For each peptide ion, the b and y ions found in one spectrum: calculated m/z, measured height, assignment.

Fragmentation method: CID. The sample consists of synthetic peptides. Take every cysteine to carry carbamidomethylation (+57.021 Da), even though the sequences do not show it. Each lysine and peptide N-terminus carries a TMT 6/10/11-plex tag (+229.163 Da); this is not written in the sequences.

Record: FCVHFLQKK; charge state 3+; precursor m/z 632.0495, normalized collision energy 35
(188.642,3%) <y(1)++>
(367.270,8%) <y(2)++>
(376.276,61%) <y(1)+>
(377.239,33%) <b(1)+>
(387.202,44%) <b(4)++>
(431.300,28%) <y(3)++>
(460.736,18%) <b(5)++>
(487.842,60%) <y(4)++>
(517.278,15%) <b(6)++>
(537.269,49%) <b(2)+>
(561.376,91%) <y(5)++>
(581.307,26%) <b(7)++>
(636.338,36%) <b(3)+>
(679.440,32%) <y(7)++>
(733.534,27%) <y(2)+>
(759.455,100%) <y(8)++>
(773.397,44%) <b(4)+>
(861.592,69%) <y(3)+>
(920.465,24%) <b(5)+>
(974.676,26%) <y(4)+>
(1033.549,15%) <b(6)+>
(1121.745,14%) <y(5)+>
(1161.608,7%) <b(7)+>
(1258.804,5%) <y(6)+>

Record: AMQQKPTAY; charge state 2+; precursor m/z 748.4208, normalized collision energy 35
(301.207,11%) <b(1)+>
(404.742,3%) <y(5)++>
(432.248,11%) <b(2)+>
(451.219,10%) <y(4)+>
(523.315,93%) <b(5)++>
(532.801,4%) <y(7)++>
(560.306,17%) <b(3)+>
(571.841,6%) <b(6)++>
(622.365,57%) <b(7)++>
(657.884,100%) <b(8)++>
(688.365,19%) <b(4)+>
(808.477,19%) <y(5)+>
(936.535,12%) <y(6)+>
(1045.623,29%) <b(5)+>
(1064.594,12%) <y(7)+>
(1195.634,15%) <y(8)+>

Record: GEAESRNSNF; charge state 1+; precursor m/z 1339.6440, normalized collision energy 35
(416.234,5%) <b(2)+>
(487.271,5%) <b(3)+>
(616.314,18%) <b(4)+>
(637.305,6%) <y(5)+>
(703.346,7%) <b(5)+>
(724.337,100%) <y(6)+>
(853.380,3%) <y(7)+>
(859.447,20%) <b(6)+>
(924.417,78%) <y(8)+>
(973.490,16%) <b(7)+>
(1053.460,2%) <y(9)+>
(1060.522,9%) <b(8)+>
(1174.565,50%) <b(9)+>

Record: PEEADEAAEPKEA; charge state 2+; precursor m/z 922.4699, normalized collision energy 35
(456.266,2%) <b(2)+>
(576.355,3%) <y(3)+>
(585.308,5%) <b(3)+>
(656.345,16%) <b(4)+>
(673.408,100%) <y(4)+>
(771.372,7%) <b(5)+>
(802.451,12%) <y(5)+>
(813.425,23%) <b(11)++>
(873.488,19%) <y(6)+>
(877.946,52%) <b(12)++>
(900.415,3%) <b(6)+>
(944.525,3%) <y(7)+>
(971.452,16%) <b(7)+>
(1042.489,11%) <b(8)+>
(1073.568,4%) <y(8)+>
(1171.532,53%) <b(9)+>
(1188.595,13%) <y(9)+>
(1259.632,2%) <y(10)+>
(1388.674,1%) <y(11)+>

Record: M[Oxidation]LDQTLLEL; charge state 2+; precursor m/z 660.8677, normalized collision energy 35
(261.145,24%) <y(2)+>
(374.229,29%) <y(3)+>
(588.360,6%) <y(5)+>
(605.317,6%) <b(3)+>
(733.375,12%) <b(4)+>
(834.423,18%) <b(5)+>
(947.507,100%) <b(6)+>
(1060.591,100%) <b(7)+>

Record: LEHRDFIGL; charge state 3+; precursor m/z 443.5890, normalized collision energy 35
(132.102,2%) <y(1)+>
(189.123,11%) <y(2)+>
(305.182,1%) <b(3)++>
(343.254,3%) <b(1)+>
(383.232,2%) <b(4)++>
(429.235,1%) <y(7)++>
(472.297,3%) <b(2)+>
(514.280,14%) <b(6)++>
(570.822,62%) <b(7)++>
(599.333,100%) <b(8)++>

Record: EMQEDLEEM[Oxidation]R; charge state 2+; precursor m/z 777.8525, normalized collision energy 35
(693.324,43%) <y(5)+>
(747.354,57%) <b(4)+>
(862.381,100%) <b(5)+>
(1104.508,29%) <b(7)+>
(1233.551,43%) <b(8)+>

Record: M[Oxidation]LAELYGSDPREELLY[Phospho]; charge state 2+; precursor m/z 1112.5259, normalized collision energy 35
(561.327,1%) <b(3)+>
(690.369,2%) <b(4)+>
(711.303,1%) <y(11)++>
(739.879,2%) <b(11)++>
(746.301,1%) <y(5)+>
(803.453,5%) <b(5)+>
(804.400,1%) <b(12)++>
(832.366,1%) <y(13)++>
(868.922,5%) <b(13)++>
(902.402,5%) <y(6)+>
(924.427,2%) <y(15)++>
(925.464,5%) <b(14)++>
(966.517,5%) <b(6)+>
(982.006,12%) <b(15)++>
(999.455,100%) <y(7)+>
(1023.538,5%) <b(7)+>
(1225.597,68%) <b(9)+>
(1258.535,3%) <y(10)+>
(1421.599,2%) <y(11)+>
(1534.682,2%) <y(12)+>